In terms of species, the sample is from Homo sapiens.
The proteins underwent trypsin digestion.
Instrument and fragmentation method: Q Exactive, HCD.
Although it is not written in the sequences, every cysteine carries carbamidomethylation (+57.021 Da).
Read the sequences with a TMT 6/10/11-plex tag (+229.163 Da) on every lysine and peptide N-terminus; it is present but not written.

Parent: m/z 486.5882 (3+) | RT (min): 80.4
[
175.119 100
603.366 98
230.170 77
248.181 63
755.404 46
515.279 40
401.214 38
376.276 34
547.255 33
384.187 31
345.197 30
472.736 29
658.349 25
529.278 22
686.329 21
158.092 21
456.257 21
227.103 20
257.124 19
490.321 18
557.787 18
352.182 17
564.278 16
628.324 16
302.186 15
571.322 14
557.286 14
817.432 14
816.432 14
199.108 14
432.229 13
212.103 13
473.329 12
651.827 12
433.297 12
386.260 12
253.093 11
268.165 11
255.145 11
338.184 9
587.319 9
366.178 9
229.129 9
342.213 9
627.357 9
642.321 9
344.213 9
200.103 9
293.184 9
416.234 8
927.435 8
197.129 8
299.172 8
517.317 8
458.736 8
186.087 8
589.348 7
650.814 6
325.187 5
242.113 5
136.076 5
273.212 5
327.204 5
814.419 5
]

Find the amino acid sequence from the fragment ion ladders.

The precursor appears at m/z 486.5882 with charge 3+; its neutral mass is 1456.743 Da.

y ions read from the C-terminal end; the starting point is water plus a proton (19.018):
y1 175.119: +156.101 = R
y3 401.214: +226.095 = a gap that could be E + P
y5 571.322: +170.108 = a gap that could be A + V, or G + L/I
y6 658.349: +87.027 = S
y7 755.404: +97.055 = P
Last y ion to whole peptide (MH+): 702.35 = residues not identified by this step

Series: b; read from: N-terminus; start: a proton (1.007):
b1 345.197: +344.190 = D with the terminal +229.16
b2 432.229: +87.032 = S
b3 547.255: +115.026 = tentatively D

Between the cleavages of b 547.255 and y 755.404, by the precursor mass: 156.10 = R

Reading, N- to C-terminus: DS{115.026}RPS{170.108}{226.095}R (unresolved stretches are given as masses).

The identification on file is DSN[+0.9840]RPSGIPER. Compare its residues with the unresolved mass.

- N[+0.9840]: calculated 115.027, observed 115.026
- GI: calculated 170.106, observed 170.108
- PE: calculated 226.095, observed 226.095
Whole peptide: calculated 1456.747 Da, measured 1456.743.

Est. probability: 0.99
Peak identities: y1 (175.12), y3 (401.21), y5 (571.32), y6 (658.35), y7 (755.40), y8(2+) (456.26), y10(2+) (557.29), b1 (345.20), b2 (432.23), b3 (547.26), b4(2+) (352.18), b7(2+) (472.74), b8(2+) (529.28), b10(2+) (642.32), y1-NH3 (158.09), y3-NH3 (384.19), b4-NH3 (686.33), b7-NH3 (927.44), int(PE-CO) (199.11), int(PE) (227.10), int(PSG) (242.11), int(GIP) (268.17), whole tag (230.17), y10(2+) M+1 (557.79)